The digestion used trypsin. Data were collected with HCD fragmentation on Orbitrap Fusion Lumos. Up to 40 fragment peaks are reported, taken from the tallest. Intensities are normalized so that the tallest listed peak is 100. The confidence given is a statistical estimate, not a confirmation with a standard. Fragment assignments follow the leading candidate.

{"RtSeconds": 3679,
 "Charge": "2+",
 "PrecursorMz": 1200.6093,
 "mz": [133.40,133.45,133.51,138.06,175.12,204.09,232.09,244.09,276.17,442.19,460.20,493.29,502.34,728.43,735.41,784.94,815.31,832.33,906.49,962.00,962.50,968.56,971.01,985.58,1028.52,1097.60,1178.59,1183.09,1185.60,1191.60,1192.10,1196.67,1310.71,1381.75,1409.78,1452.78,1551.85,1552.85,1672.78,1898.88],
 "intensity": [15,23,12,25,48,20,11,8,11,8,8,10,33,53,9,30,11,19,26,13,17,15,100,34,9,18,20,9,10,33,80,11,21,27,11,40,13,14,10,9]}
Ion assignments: 175.12: y1 +R; 276.17: y2 +T; 502.34: y4 +LI; 728.43: y6 +PE; 985.58: y8 +TR; 735.41: y13^2+; 784.94: y14^2+ +V; 906.49: y16^2+ +NE; 971.01: y17^2+ +E; 1028.52: y18^2+ +D; 232.09: b3 +SGS; 460.20: b5 +LD; 832.33: b8 +ENE; 1672.78: b16; 1898.88: b18 +PE; 968.56: y8-NH3; 1097.60: y9-NH3; 1196.67: y10-NH3; 1310.71: y11-NH3; 1381.75: y12-NH3; 1452.78: y13-NH3; 1551.85: y14-NH3; 962.00: y17-H2O^2+; 962.50: y17-NH3^2+; 442.19: b5-H2O; 815.31: b8-NH3; 1191.60: precursor-H2O^2+; 1192.10: precursor-NH3^2+; 244.09: int EN; 1552.85: y14-NH3 M+1
Possible sequences: {"SGSLDENEVAANVETRPELITR": "very high"}
Molecular formula: C99H166N30O39
Precursor mass error: +4.7 ppm
Matched intensity: 83%
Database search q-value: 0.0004